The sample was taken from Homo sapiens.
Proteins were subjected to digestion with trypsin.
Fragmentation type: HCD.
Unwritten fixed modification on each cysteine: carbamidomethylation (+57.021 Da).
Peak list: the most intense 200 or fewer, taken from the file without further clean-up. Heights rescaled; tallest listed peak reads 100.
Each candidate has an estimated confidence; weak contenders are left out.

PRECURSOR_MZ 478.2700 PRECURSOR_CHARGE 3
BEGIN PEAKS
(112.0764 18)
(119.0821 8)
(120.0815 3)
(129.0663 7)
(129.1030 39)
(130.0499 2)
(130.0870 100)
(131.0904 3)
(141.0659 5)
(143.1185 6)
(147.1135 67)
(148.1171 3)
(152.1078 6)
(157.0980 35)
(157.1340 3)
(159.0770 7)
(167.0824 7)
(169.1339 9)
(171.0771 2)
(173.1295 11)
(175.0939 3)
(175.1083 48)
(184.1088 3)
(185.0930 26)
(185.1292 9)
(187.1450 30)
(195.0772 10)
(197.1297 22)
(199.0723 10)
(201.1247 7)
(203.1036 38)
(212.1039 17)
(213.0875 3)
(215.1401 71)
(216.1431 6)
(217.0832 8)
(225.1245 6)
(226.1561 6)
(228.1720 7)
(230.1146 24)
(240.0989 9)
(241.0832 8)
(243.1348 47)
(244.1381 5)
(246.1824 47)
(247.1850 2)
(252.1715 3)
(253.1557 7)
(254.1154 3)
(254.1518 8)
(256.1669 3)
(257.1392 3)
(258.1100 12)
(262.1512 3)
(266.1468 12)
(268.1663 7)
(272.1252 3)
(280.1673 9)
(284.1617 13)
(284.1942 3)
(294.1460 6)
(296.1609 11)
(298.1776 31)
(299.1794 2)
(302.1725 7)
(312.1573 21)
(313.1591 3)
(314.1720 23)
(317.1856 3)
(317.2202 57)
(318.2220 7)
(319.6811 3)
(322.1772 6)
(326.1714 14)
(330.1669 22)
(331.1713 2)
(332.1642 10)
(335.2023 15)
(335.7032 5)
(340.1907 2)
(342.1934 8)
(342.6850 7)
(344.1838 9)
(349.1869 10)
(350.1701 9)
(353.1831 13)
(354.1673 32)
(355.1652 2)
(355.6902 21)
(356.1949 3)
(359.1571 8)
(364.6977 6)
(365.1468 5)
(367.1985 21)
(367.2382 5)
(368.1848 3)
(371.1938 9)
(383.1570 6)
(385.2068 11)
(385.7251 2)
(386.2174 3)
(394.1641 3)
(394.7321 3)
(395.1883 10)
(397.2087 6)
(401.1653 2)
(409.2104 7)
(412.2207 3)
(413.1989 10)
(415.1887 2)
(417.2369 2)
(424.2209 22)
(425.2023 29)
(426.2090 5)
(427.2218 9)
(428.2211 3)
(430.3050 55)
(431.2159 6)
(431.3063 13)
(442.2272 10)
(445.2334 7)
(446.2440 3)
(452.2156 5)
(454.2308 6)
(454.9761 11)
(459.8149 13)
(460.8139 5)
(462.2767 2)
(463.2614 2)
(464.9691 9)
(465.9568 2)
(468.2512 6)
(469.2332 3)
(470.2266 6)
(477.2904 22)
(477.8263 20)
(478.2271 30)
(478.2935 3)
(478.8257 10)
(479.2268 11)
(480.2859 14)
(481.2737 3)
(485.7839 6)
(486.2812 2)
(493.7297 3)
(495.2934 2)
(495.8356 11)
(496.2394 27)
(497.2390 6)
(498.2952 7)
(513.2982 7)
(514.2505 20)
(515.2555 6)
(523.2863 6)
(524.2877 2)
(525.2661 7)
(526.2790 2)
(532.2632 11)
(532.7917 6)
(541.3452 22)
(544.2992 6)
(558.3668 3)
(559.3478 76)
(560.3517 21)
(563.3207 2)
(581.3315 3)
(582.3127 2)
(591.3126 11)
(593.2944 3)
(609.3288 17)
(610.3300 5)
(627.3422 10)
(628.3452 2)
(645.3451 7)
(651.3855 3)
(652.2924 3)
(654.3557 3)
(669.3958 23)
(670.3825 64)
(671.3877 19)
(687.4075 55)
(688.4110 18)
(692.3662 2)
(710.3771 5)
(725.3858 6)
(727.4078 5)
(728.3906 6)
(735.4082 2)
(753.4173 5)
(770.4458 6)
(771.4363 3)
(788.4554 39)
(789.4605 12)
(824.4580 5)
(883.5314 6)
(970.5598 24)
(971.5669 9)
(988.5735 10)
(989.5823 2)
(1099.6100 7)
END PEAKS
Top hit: TTLESLTQQ[Deamidated]LAVK
Match probability: 0.98
Modifications: deamidation on Q9 | Molecular formula: C62H109N15O23 | Calculated mass: 1431.7821 Da | Backbone bonds with an ion: 10 of 12 | Source protein: Transcription factor SOX-5 (SOX5, P35711) | Residues: 499-511 | Taxon: Homo sapiens | Neutral mass: 1431.788 Da | Order not fixed by the main ion series: L3-E4
Labelled peaks:
147.1135 y1
246.1824 y2
317.2202 y3
430.3050 y4
559.3478 y5
687.4075 y6
788.4554 y7
394.7321 y7++
988.5735 y9
203.1036 b2
445.2334 b4
532.2632 b5
645.3451 b6
129.1030 y1-H2O
130.0870 y1-NH3
228.1720 y2-H2O
670.3825 y6-NH3
770.4458 y7-H2O
771.4363 y7-NH3
385.7251 y7-H2O++
386.2174 y7-NH3++
883.5314 y8-H2O
970.5598 y9-H2O
485.7839 y9-H2O++
1099.6100 y10-H2O
185.0930 b2-H2O
298.1776 b3-H2O
427.2218 b4-H2O
514.2505 b5-H2O
627.3422 b6-H2O
728.3906 b7-H2O
175.1083 a2
417.2369 a4
157.1340 LA-CO internal
173.1295 SL-CO internal
185.1292 LA internal
187.1450 TL-CO internal
197.1297 TL-H2O internal
199.0723 ES-H2O internal
201.1247 SL internal
212.1039 TQ-H2O internal
215.1401 TL internal
217.0832 ES internal
225.1245 LE-H2O internal
230.1146 TQ internal
243.1348 LE internal
258.1100 QQ[Deamidated] internal
284.1617 SLT-H2O internal
302.1725 SLT internal
312.1573 LES-H2O internal
314.1720 Q[Deamidated]LA internal
326.1714 TLE-H2O internal
330.1669 LES internal
344.1838 TLE internal
359.1571 TQQ[Deamidated] internal
371.1938 QQ[Deamidated]L internal
431.2159 TLES internal
131.0904 y1-NH3 13C
148.1171 y1 13C
216.1431 TL internal 13C
244.1381 LE internal 13C
247.1850 y2 13C
299.1794 b3-H2O 13C
313.1591 LES-H2O internal 13C
318.2220 y3 13C
331.1713 LES internal 13C
428.2211 b4-H2O 13C
431.3063 y4 13C
486.2812 y9-H2O++ 13C
515.2555 b5-H2O 13C
560.3517 y5 13C
628.3452 b6-H2O 13C
671.3877 y6-NH3 13C
688.4110 y6 13C
789.4605 y7 13C
971.5669 y9-H2O 13C
989.5823 y9 13C